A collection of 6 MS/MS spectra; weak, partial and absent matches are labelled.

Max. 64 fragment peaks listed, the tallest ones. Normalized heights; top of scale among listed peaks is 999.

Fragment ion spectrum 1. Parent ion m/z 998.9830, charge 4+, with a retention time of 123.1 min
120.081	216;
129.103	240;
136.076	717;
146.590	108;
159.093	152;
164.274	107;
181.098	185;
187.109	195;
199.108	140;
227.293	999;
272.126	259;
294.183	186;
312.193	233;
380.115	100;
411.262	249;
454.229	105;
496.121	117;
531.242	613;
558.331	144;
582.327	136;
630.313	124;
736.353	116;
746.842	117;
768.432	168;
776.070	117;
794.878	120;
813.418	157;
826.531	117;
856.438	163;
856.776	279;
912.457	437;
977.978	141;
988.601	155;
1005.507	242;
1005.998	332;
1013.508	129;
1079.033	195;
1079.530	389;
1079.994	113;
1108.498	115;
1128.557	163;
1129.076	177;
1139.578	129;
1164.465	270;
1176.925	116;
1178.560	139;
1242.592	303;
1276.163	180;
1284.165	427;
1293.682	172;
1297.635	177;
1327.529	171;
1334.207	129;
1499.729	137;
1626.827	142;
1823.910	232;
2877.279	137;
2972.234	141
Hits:
#1 N[Deamidated]GVLGTGNVSDC[Methylthio]YVPTLVFWPNELKPEKEEVPDDGK, probability 0.90
PTMs: deamidation on N1 and methylthio (MMTS) blocking on C12; Calculated mass: 3991.8860 Da; Mass error: +4.2 ppm
Ion assignments:
120.081	216 Imm-F;
129.103	240 y1-H2O;
136.076	717 Imm-Y;
146.590	108 unassigned;
159.093	152 Imm-W;
164.274	107 unassigned;
181.098	185 int. PT-H2O;
187.109	195 y2-NH3;
199.108	140 int. PT;
227.293	999 unassigned;
272.126	259 b3;
294.183	186 int. PTL-H2O;
312.193	233 int. PTL;
380.115	100 unassigned;
411.262	249 int. VPTL;
454.229	105 int. PNEL;
496.121	117 unassigned;
531.242	613 y5;
558.331	144 int. PTLVF;
582.327	136 int. PNELK;
630.313	124 y6;
736.353	116 unassigned;
746.842	117 unassigned;
768.432	168 unassigned;
776.070	117 unassigned;
794.878	120 unassigned;
813.418	157 b9;
826.531	117 unassigned;
856.438	163 y22 3+;
856.776	279 y22 3+ M+1;
912.457	437 y16 2+;
977.978	141 unassigned;
988.601	155 unassigned;
1005.507	242 y17 2+;
1005.998	332 unassigned;
1013.508	129 unassigned;
1079.033	195 y18 2+;
1079.530	389 y18 2+ M+1;
1079.994	113 unassigned;
1108.498	115 unassigned;
1128.557	163 y19 2+;
1129.076	177 unassigned;
1139.578	129 unassigned;
1164.465	270 b12;
1176.925	116 unassigned;
1178.560	139 unassigned;
1242.592	303 y11;
1276.163	180 unassigned;
1284.165	427 y22 2+;
1293.682	172 unassigned;
1297.635	177 unassigned;
1327.529	171 b13;
1334.207	129 unassigned;
1499.729	137 unassigned;
1626.827	142 unassigned;
1823.910	232 y16;
2877.279	137 unassigned;
2972.234	141 unassigned

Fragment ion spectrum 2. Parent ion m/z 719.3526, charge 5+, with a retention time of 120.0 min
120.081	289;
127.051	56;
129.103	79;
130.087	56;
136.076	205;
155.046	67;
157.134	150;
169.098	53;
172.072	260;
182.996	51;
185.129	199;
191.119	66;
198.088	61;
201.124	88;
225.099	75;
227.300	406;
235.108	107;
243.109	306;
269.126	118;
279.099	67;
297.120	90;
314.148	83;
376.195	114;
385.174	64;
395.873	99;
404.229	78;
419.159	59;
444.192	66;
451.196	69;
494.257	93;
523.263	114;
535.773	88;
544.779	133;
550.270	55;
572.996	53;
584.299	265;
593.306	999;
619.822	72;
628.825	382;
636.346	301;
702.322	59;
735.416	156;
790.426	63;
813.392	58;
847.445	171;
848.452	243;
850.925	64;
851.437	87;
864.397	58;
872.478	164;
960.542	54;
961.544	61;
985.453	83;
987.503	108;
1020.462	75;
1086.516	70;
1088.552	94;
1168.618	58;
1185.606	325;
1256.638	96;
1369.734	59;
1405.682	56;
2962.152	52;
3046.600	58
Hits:
#1 GNAAFSSGDFTTAINHFTEAIALAPTN[Deamidated]HVLFSNR, probability 0.90
PTMs: deamidation on N27; Calculated mass: 3591.7383 Da; Mass error: -3.2 ppm
Ion assignments:
120.081	289 Imm-F;
127.051	56 unassigned;
129.103	79 unassigned;
130.087	56 unassigned;
136.076	205 unassigned;
155.046	67 b2-NH3;
157.134	150 int. AI-CO;
169.098	53 int. AP;
172.072	260 b2;
182.996	51 unassigned;
185.129	199 int. AI;
191.119	66 unassigned;
198.088	61 unassigned;
201.124	88 unassigned;
225.099	75 b3-H2O;
227.300	406 unassigned;
235.108	107 int. FS;
243.109	306 b3;
269.126	118 unassigned;
279.099	67 unassigned;
297.120	90 b4-NH3;
314.148	83 b4;
376.195	114 y3;
385.174	64 int. APTN[Deamidated];
395.873	99 y10 3+;
404.229	78 unassigned;
419.159	59 unassigned;
444.192	66 b5-NH3;
451.196	69 int. PTN[Deamidated]H;
494.257	93 y8 2+;
523.263	114 y4;
535.773	88 y9-H2O 2+;
544.779	133 y9 2+;
550.270	55 unassigned;
572.996	53 unassigned;
584.299	265 y10-H2O 2+;
593.306	999 y10 2+;
619.822	72 y11-H2O 2+;
628.825	382 y11 2+;
636.346	301 y5;
702.322	59 unassigned;
735.416	156 y6;
790.426	63 unassigned;
813.392	58 unassigned;
847.445	171 unassigned;
848.452	243 unassigned;
850.925	64 unassigned;
851.437	87 unassigned;
864.397	58 unassigned;
872.478	164 y7;
960.542	54 unassigned;
961.544	61 unassigned;
985.453	83 unassigned;
987.503	108 y8;
1020.462	75 b20 2+;
1086.516	70 unassigned;
1088.552	94 y9;
1168.618	58 unassigned;
1185.606	325 y10;
1256.638	96 y11;
1369.734	59 y12;
1405.682	56 unassigned;
2962.152	52 unassigned;
3046.600	58 unassigned

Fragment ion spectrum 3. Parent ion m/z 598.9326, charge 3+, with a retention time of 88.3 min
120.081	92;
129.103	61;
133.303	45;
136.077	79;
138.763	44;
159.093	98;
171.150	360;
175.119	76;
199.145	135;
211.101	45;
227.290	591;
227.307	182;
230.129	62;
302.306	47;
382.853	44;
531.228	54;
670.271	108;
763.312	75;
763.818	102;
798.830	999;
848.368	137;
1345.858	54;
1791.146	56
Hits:
#1 VVAWYDNEWGYSQR with a sodium ion in place of a proton (+21.982 Da); the site is not settled, probability 0.40
Ion assignments:
120.081	92 unassigned;
129.103	61 unassigned;
133.303	45 unassigned;
136.077	79 Imm-Y;
138.763	44 unassigned;
159.093	98 Imm-W;
171.150	360 a2;
175.119	76 y1;
199.145	135 b2;
211.101	45 unassigned;
227.290	591 unassigned;
227.307	182 unassigned;
230.129	62 unassigned;
302.306	47 unassigned;
382.853	44 unassigned;
531.228	54 y8 2+;
670.271	108 y10 2+;
763.312	75 y11 2+;
763.818	102 y11 2+ M+1;
798.830	999 y12 2+;
848.368	137 y13 2+;
1345.858	54 unassigned;
1791.146	56 unassigned

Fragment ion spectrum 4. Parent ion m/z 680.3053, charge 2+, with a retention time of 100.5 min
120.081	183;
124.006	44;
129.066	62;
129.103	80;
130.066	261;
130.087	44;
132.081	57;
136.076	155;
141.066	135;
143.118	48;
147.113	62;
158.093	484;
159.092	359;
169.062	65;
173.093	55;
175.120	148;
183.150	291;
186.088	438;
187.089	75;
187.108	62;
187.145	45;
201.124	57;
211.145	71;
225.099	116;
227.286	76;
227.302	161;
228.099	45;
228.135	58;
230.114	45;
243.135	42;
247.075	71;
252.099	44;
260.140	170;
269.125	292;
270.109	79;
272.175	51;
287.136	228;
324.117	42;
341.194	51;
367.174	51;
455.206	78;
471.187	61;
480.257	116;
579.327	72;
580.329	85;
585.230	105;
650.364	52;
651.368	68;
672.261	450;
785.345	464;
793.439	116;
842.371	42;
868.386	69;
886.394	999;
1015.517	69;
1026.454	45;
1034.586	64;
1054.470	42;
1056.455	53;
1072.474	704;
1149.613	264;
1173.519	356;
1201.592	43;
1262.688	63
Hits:
#1 NATWTLSNFC[Methylthio]R as its M+1 isotope, probability 0.99
PTMs: methylthio (MMTS) blocking on C10; Calculated mass: 1357.5907 Da
Ion assignments:
120.081	183 Imm-F;
124.006	44 unassigned;
129.066	62 unassigned;
129.103	80 unassigned;
130.066	261 unassigned;
130.087	44 unassigned;
132.081	57 unassigned;
136.076	155 unassigned;
141.066	135 unassigned;
143.118	48 unassigned;
147.113	62 unassigned;
158.093	484 a2;
159.092	359 Imm-W;
169.062	65 b2-NH3;
173.093	55 int. AT;
175.120	148 y1;
183.150	291 unassigned;
186.088	438 b2;
187.089	75 b2 M+1;
187.108	62 unassigned;
187.145	45 unassigned;
201.124	57 int. LS;
211.145	71 unassigned;
225.099	116 unassigned;
227.286	76 unassigned;
227.302	161 unassigned;
228.099	45 unassigned;
228.135	58 unassigned;
230.114	45 unassigned;
243.135	42 unassigned;
247.075	71 unassigned;
252.099	44 unassigned;
260.140	170 unassigned;
269.125	292 b3-H2O;
270.109	79 b3-NH3;
272.175	51 unassigned;
287.136	228 b3;
324.117	42 y2;
341.194	51 unassigned;
367.174	51 unassigned;
455.206	78 b4-H2O;
471.187	61 y3;
480.257	116 unassigned;
579.327	72 unassigned;
580.329	85 unassigned;
585.230	105 y4;
650.364	52 unassigned;
651.368	68 unassigned;
672.261	450 y5;
785.345	464 y6;
793.439	116 unassigned;
842.371	42 unassigned;
868.386	69 y7-H2O;
886.394	999 y7;
1015.517	69 unassigned;
1026.454	45 unassigned;
1034.586	64 unassigned;
1054.470	42 y8-H2O;
1056.455	53 unassigned;
1072.474	704 y8;
1149.613	264 unassigned;
1173.519	356 y9;
1201.592	43 unassigned;
1262.688	63 unassigned

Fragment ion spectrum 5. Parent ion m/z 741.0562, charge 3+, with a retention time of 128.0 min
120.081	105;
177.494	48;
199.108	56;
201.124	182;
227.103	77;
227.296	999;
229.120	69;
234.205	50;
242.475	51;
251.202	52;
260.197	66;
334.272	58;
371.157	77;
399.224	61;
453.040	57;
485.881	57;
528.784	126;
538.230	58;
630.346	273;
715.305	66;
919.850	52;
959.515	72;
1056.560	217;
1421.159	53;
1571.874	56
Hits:
#1 DLADFQFITIPESLPASDLK as its M+1 isotope, probability 0.90
PTMs: none; Calculated mass: 2219.1362 Da
Ion assignments:
120.081	105 Imm-F;
177.494	48 unassigned;
199.108	56 unassigned;
201.124	182 a2;
227.103	77 unassigned;
227.296	999 unassigned;
229.120	69 b2;
234.205	50 unassigned;
242.475	51 unassigned;
251.202	52 unassigned;
260.197	66 y2;
334.272	58 unassigned;
371.157	77 int. PASD;
399.224	61 unassigned;
453.040	57 unassigned;
485.881	57 unassigned;
528.784	126 y10 2+;
538.230	58 int. DFQF;
630.346	273 y6;
715.305	66 unassigned;
919.850	52 unassigned;
959.515	72 y9;
1056.560	217 y10;
1421.159	53 unassigned;
1571.874	56 unassigned

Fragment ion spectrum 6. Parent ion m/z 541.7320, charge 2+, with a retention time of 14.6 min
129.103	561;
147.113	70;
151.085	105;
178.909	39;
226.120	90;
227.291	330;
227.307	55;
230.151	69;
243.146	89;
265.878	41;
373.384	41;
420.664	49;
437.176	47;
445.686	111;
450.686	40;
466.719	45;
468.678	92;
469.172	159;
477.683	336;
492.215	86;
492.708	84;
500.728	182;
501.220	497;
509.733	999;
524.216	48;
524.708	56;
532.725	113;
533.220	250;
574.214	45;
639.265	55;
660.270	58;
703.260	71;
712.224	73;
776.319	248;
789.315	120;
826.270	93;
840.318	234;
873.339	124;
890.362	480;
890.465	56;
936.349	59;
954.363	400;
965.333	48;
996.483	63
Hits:
#1 KNHEEEM[Oxidation]K, carrying a sodium ion in place of a proton (+21.982 Da) at an undetermined site, probability 0.90
Ion assignments:
129.103	561 y1-H2O;
147.113	70 y1;
151.085	105 unassigned;
178.909	39 unassigned;
226.120	90 b2-NH3;
227.291	330 unassigned;
227.307	55 unassigned;
230.151	69 y2-CH4SO;
243.146	89 b2;
265.878	41 unassigned;
373.384	41 unassigned;
420.664	49 y6 2+;
437.176	47 unassigned;
445.686	111 y7-CH4SO 2+;
450.686	40 unassigned;
466.719	45 unassigned;
468.678	92 b7 2+;
469.172	159 y7-NH3 2+;
477.683	336 y7 2+;
492.215	86 b4-NH3;
492.708	84 unassigned;
500.728	182 unassigned;
501.220	497 unassigned;
509.733	999 prec-CH4SO 2+;
524.216	48 unassigned;
524.708	56 unassigned;
532.725	113 prec-H2O 2+;
533.220	250 prec-NH3 2+;
574.214	45 y4;
639.265	55 y5-CH4SO;
660.270	58 b5;
703.260	71 y5;
712.224	73 unassigned;
776.319	248 y6-CH4SO;
789.315	120 b6;
826.270	93 unassigned;
840.318	234 y6;
873.339	124 unassigned;
890.362	480 y7-CH4SO;
890.465	56 unassigned;
936.349	59 b7;
954.363	400 y7;
965.333	48 unassigned;
996.483	63 unassigned

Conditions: The analysed material came from Arabidopsis thaliana. Conditions of this sample: strain: Col-0; material: seedlings, 7-day-old; extract: streptavidin pull-down of biotinylated proteins, on-bead trypsin digest. Peptides were generated by digestion with trypsin. Setup: Orbitrap Exploris 480, HCD.